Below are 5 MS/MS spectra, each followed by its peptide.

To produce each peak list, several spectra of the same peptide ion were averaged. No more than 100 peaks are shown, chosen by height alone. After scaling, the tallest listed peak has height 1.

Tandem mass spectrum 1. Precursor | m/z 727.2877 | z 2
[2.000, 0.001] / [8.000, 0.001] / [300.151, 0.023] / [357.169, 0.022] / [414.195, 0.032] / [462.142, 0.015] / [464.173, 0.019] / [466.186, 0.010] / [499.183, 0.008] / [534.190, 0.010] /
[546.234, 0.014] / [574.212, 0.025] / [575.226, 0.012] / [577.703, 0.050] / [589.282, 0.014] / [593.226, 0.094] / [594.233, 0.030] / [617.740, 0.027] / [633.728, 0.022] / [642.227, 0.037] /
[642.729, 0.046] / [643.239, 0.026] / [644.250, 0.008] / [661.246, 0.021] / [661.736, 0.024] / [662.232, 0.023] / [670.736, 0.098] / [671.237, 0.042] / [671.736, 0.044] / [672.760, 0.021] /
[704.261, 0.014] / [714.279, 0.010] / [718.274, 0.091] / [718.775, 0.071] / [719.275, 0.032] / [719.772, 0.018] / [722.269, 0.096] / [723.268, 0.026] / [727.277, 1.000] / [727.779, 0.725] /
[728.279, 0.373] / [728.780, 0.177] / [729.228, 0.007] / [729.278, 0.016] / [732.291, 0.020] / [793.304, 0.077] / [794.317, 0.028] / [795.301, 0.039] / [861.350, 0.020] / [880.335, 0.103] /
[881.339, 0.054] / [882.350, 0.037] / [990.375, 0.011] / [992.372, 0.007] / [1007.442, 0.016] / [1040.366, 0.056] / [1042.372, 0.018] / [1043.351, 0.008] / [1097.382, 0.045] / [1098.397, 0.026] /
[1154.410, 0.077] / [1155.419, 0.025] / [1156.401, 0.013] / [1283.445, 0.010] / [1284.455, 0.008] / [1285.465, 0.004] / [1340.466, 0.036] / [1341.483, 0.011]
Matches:
- IGEGGC[Carbamidomethyl]SAEEC[Carbamidomethyl]ER [0.99]
Annotation: 593.226 is y4, 722.269 is y5, 793.304 is y6, 880.335 is y7, 1040.366 is y8, 1097.382 is y9, 1154.410 is y10, 577.703 is y10^2, 1283.445 is y11, 642.227 is y11^2, 1340.466 is y12, 670.736 is y12^2, 300.151 is b3, 357.169 is b4, 414.195 is b5, 661.246 is b7, 732.291 is b8, 990.375 is b10, 704.261 is y5-H2O, 661.736 is y12-H2O^2, 643.239 is b7-H2O, 714.279 is b8-H2O, 718.274 is p-H2O^2, 727.277 is p^2, 594.233 is y4 isotope, 642.729 is y11^2 isotope, 644.250 is b7-H2O isotope, 662.232 is y12-H2O^2 isotope, 671.237 is y12^2 isotope, 671.736 is y12^2 2nd isotope, 718.775 is p-H2O^2 isotope, 719.275 is p-H2O^2 2nd isotope, 719.772 is p-H2O^2 3rd isotope, 723.268 is y5 isotope, 727.779 is p^2 isotope, 728.279 is p^2 2nd isotope, 728.780 is p^2 3rd isotope, 794.317 is y6 isotope, 881.339 is y7 isotope, 882.350 is y7 2nd isotope, 1098.397 is y9 isotope, 1155.419 is y10 isotope, 1284.455 is y11 isotope, 1285.465 is y11 2nd isotope, 1341.483 is y12 isotope

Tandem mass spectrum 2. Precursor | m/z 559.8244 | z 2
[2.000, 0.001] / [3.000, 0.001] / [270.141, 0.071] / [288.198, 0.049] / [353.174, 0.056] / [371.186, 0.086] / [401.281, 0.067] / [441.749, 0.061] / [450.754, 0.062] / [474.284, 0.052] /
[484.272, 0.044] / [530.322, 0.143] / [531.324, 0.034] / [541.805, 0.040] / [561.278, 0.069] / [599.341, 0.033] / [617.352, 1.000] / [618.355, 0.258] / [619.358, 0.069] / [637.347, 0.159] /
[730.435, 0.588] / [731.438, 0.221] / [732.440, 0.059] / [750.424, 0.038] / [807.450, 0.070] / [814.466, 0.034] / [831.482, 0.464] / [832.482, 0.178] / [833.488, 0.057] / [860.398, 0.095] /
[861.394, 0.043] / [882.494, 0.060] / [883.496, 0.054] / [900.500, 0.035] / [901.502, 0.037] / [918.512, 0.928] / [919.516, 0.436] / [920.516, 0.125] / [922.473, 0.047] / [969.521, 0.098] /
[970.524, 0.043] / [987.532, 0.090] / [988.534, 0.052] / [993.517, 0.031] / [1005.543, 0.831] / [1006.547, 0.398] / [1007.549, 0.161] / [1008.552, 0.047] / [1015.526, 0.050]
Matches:
- ISSTISELIR [0.99]
Annotation: 288.198 is y2, 401.281 is y3, 530.322 is y4, 617.352 is y5, 730.435 is y6, 831.482 is y7, 918.512 is y8, 1005.543 is y9, 599.341 is y5-H2O, 900.500 is y8-H2O, 450.754 is y8-H2O^2, 987.532 is y9-H2O, 270.141 is b3-H2O, 371.186 is b4-H2O, 484.272 is b5-H2O, 531.324 is y4 isotope, 618.355 is y5 isotope, 619.358 is y5 2nd isotope, 731.438 is y6 isotope, 732.440 is y6 2nd isotope, 832.482 is y7 isotope, 833.488 is y7 2nd isotope, 901.502 is y8-H2O isotope, 919.516 is y8 isotope, 920.516 is y8 2nd isotope, 988.534 is y9-H2O isotope, 1006.547 is y9 isotope, 1007.549 is y9 2nd isotope, 1008.552 is y9 3rd isotope

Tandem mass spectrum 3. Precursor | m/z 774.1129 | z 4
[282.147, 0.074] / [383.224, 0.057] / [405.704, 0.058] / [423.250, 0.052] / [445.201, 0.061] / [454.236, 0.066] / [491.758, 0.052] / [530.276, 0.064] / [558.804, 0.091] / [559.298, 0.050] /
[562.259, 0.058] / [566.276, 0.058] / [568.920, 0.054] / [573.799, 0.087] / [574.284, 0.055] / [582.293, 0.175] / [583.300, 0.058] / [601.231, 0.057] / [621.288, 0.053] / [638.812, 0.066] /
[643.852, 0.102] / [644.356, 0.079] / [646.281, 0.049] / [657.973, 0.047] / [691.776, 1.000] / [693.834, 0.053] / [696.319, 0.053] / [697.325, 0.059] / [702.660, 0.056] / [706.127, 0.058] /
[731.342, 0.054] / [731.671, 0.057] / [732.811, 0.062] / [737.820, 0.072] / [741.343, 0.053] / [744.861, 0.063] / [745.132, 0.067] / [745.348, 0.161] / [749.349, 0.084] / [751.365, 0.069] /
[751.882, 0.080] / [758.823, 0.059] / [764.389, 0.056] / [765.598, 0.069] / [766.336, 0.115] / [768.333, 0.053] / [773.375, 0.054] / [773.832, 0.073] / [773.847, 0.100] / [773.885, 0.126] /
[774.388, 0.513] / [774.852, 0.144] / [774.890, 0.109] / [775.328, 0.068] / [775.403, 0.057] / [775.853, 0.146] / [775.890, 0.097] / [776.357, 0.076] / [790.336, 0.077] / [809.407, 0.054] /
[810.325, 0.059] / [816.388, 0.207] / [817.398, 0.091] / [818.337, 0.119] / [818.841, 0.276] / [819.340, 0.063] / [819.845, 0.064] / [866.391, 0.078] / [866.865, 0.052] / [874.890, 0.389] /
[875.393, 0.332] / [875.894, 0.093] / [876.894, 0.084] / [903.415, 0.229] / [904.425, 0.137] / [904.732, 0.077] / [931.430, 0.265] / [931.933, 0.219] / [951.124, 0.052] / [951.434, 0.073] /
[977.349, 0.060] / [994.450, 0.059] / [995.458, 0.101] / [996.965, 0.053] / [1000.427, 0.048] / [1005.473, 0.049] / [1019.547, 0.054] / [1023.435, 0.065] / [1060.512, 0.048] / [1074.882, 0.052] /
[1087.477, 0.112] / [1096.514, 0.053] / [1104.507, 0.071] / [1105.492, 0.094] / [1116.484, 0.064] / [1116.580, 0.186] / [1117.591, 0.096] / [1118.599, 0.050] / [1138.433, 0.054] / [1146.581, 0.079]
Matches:
- HLEIVEDDNHFNDGLLQNSSAYQAQVH [0.90]
Annotation: 454.236 is y4, 582.293 is y5, 745.348 is y6, 816.388 is y7, 903.415 is y8, 1104.507 is y10, 951.434 is b8, 818.337 is b14^2, 874.890 is b15^2, 931.430 is b16^2, 621.288 is b16^3, 995.458 is b17^2, 1087.477 is y10-NH3, 749.349 is y14-H2O^2, 866.391 is b15-NH3^2, 583.300 is y5 isotope, 817.398 is y7 isotope, 875.393 is b15^2 isotope, 875.894 is b15^2 2nd isotope, 904.425 is y8 isotope, 931.933 is b16^2 isotope, 1105.492 is y10 isotope

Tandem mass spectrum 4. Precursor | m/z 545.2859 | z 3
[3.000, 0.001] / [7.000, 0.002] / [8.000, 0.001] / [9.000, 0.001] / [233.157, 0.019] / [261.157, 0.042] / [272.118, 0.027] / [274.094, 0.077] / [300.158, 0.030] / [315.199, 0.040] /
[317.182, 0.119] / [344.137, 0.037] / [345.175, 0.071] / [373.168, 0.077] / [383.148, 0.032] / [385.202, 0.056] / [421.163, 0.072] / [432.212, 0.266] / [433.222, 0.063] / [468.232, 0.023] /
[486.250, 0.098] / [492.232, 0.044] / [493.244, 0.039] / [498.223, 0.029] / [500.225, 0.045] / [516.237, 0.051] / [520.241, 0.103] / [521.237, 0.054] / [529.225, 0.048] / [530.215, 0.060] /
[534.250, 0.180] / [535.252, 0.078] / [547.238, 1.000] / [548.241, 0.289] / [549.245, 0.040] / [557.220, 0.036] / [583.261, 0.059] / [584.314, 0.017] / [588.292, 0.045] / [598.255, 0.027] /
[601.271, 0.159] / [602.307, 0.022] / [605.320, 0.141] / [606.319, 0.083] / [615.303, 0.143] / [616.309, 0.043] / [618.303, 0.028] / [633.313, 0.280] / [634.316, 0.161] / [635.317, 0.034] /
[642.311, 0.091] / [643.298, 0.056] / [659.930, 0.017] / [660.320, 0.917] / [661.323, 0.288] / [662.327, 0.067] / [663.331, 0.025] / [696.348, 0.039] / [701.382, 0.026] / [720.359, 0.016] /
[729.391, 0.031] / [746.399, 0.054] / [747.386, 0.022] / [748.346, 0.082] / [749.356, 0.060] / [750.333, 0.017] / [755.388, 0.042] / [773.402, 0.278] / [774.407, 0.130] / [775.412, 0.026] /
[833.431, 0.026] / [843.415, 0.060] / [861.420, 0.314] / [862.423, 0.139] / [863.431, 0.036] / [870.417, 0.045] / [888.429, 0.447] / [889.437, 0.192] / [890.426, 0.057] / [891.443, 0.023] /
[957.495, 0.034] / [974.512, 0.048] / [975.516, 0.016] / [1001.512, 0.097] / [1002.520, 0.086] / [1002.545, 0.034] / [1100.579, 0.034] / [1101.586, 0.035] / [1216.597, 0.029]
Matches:
- IFTGDVLDLLDDAAR [0.99]
Annotation: 432.212 is y4, 547.238 is y5, 660.320 is y6, 773.402 is y7, 888.429 is y8, 1001.512 is y9, 1100.579 is y10, 261.157 is b2, 534.250 is b5, 633.313 is b6, 746.399 is b7, 861.420 is b8, 974.512 is b9, 300.158 is y3-NH3, 529.225 is y5-H2O, 530.215 is y5-NH3, 642.311 is y6-H2O, 643.298 is y6-NH3, 755.388 is y7-H2O, 870.417 is y8-H2O, 516.237 is b5-H2O, 615.303 is b6-H2O, 843.415 is b8-H2O, 233.157 is a2, 605.320 is a6, 833.431 is a8, 272.118 is int. GDV, 274.094 is int. TGD, 344.137 is int. LDD, 373.168 is int. TGDV, 385.202 is int. GDVL, 421.163 is int. FTGD, 433.222 is y4 isotope, 535.252 is b5 isotope, 548.241 is y5 isotope, 549.245 is y5 2nd isotope, 606.319 is a6 isotope, 616.309 is b6-H2O isotope, 634.316 is b6 isotope, 635.317 is b6 2nd isotope, 661.323 is y6 isotope, 662.327 is y6 2nd isotope, 663.331 is y6 3rd isotope, 774.407 is y7 isotope, 775.412 is y7 2nd isotope, 862.423 is b8 isotope, 863.431 is b8 2nd isotope, 889.437 is y8 isotope, 890.426 is y8 2nd isotope, 891.443 is y8 3rd isotope, 975.516 is b9 isotope, 1002.520 is y9 isotope, 1101.586 is y10 isotope

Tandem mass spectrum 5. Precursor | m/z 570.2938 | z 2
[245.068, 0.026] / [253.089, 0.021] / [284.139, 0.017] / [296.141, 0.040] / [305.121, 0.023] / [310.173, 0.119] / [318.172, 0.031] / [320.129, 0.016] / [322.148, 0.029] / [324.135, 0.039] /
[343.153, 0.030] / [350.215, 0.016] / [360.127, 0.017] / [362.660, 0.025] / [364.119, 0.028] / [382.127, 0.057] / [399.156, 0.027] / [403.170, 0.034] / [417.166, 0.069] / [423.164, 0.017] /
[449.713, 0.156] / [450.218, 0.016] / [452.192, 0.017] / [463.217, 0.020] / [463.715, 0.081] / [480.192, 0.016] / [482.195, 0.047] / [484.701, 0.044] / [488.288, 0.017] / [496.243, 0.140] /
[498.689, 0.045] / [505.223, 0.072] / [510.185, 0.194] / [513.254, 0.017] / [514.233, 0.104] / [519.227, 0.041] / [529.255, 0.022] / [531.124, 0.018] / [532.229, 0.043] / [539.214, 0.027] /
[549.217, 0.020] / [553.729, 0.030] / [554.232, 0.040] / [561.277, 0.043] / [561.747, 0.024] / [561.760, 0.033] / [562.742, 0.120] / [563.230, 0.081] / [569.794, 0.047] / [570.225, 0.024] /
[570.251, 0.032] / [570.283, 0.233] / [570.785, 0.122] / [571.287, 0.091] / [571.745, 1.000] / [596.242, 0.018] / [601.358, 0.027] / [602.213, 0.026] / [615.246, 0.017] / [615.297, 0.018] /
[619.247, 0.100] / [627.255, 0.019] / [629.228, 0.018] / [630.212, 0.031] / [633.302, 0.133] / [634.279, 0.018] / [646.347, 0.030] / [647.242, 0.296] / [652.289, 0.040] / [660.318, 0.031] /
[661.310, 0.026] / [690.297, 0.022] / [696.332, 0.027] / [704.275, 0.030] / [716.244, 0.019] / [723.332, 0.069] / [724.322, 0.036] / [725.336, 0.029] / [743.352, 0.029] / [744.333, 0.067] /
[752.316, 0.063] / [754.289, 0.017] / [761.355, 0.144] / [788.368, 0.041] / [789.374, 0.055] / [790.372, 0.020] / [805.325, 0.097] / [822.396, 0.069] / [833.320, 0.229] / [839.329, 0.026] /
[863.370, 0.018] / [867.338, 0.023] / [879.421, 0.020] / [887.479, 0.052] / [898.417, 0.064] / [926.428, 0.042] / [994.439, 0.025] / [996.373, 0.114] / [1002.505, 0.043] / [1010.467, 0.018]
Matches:
- HDGTQIAVGNK [0.90]
Annotation: 318.172 is y3, 601.358 is y6, 887.479 is y9, 1002.505 is y10, 253.089 is b2, 539.214 is b5, 652.289 is b6, 723.332 is b7, 822.396 is b8, 879.421 is b9, 634.279 is b6-H2O, 561.277 is p-H2O^2, 570.283 is p^2, 570.785 is p^2 isotope, 571.287 is p^2 2nd isotope

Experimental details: The origin of the sample is Zea mays. For these spectra the fragmentation method was CID.